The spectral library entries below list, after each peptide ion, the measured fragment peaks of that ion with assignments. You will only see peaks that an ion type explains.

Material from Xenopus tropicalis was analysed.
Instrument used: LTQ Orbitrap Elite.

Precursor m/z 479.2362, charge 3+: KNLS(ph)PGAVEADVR
peak_mz:102.055, rel:451, ann:E immonium
peak_mz:175.118, rel:312, ann:y1
peak_mz:274.186, rel:1000, ann:y2
peak_mz:460.249, rel:312, ann:y4
peak_mz:579.318, rel:89, ann:b6-H3PO4
peak_mz:589.290, rel:551, ann:y5
peak_mz:650.354, rel:379, ann:b7-H3PO4
peak_mz:677.298, rel:119, ann:b6
peak_mz:688.360, rel:126, ann:y6
Estimated probability: 99%